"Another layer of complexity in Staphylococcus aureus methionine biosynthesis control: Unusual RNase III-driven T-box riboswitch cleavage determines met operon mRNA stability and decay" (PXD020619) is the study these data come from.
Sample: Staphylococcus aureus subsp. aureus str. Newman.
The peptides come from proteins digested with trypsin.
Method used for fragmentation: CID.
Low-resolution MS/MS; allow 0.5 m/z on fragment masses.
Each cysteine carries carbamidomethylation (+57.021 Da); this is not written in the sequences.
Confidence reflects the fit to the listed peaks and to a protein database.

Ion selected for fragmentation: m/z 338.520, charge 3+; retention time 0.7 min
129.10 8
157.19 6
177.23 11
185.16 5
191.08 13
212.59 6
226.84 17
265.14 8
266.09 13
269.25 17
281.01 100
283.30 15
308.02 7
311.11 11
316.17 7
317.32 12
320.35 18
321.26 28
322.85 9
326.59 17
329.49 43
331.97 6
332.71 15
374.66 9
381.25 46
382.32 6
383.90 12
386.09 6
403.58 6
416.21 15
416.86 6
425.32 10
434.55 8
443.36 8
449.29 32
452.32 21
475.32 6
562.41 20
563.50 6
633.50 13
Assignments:
381.25 → b3
449.29 → y4
452.32 → b4
562.41 → y5
226.84 → b4++
332.71 → p-H2O+++
283.30 → b5++
633.50 → y6
191.08 → b3++
383.90 → b7++
317.32 → y6++ or y3-H2O
425.32 → b8-H2O++
434.55 → b8++
563.50 → y5 M+1
382.32 → b3 M+1
Proposed peptides:
  RSHALNSTK, confident
Modifications: none | Elemental formula: C41H72N16O14 | Intensity explained: 40% | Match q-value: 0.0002 | Protein match: Large ribosomal subunit protein bL28 (rpmB, A6QGC4) | Location: 18-26 | Taxon: Staphylococcus aureus | Neutral mass: 1012.538 Da